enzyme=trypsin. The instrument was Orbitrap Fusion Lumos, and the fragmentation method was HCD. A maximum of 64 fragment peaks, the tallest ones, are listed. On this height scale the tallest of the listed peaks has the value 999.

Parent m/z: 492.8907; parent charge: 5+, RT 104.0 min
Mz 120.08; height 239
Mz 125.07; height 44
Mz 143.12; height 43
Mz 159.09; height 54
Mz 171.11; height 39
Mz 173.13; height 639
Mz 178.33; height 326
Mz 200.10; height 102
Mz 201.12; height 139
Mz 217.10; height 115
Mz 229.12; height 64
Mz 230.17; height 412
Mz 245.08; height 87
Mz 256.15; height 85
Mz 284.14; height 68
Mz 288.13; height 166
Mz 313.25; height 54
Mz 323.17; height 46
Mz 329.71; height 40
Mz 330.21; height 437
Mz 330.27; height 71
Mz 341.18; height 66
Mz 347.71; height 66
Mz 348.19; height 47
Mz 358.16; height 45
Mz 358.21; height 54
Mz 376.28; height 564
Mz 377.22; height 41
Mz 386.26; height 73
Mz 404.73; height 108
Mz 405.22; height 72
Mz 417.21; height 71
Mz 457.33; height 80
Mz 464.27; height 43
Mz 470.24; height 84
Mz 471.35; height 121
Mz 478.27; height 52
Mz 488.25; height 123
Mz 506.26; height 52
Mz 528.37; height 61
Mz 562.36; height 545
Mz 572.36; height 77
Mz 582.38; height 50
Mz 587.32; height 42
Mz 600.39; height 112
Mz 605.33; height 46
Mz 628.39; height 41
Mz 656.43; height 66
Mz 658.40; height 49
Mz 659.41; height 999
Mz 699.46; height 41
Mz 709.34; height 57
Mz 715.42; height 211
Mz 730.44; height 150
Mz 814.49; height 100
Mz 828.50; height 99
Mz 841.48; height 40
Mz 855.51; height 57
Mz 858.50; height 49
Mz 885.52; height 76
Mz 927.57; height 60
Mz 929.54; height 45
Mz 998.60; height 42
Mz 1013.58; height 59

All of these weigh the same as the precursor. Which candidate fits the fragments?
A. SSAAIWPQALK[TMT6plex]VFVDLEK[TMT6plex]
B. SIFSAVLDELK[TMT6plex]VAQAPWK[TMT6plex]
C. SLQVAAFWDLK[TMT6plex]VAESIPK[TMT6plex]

Answer: B (SIFSAVLDELK[TMT6plex]VAQAPWK[TMT6plex]). Compare the matched b and y ions: 1 for A, 11 for B and 2 for C.

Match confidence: 0.99
Fragment matches: [(659.41, "y3"), (173.13, "a2"), (376.28, "y1"), (562.36, "y2"), (330.21, "y3(2+)"), (230.17, "cleaved tag"), (120.08, "imm(F)"), (715.42, "DELK[TMT6plex] internal"), (730.44, "y4"), (201.12, "b2"), (488.25, "b5-18"), (471.35, "LK[TMT6plex] internal"), (600.39, "ELK[TMT6plex] internal"), (200.10, "AQ internal"), (245.08, "DE internal"), (256.15, "PW-28 internal"), (457.33, "K[TMT6plex]V internal"), (417.21, "b4-18"), (284.14, "PW internal"), (656.43, "K[TMT6plex]VAQ internal"), (229.12, "LD internal"), (528.37, "K[TMT6plex]VA internal"), (159.09, "imm(W)"), (478.27, "a5"), (506.26, "b5"), (582.38, "ELK[TMT6plex]-18 internal"), (858.50, "y5"), (348.19, "b3"), (605.33, "b6"), (358.16, "LDE internal"), (929.54, "y6"), (143.12, "AV-28 internal"), (587.32, "b6-18"), (699.46, "ELK[TMT6plex]V internal"), (841.48, "y5-17"), (171.11, "AV internal")]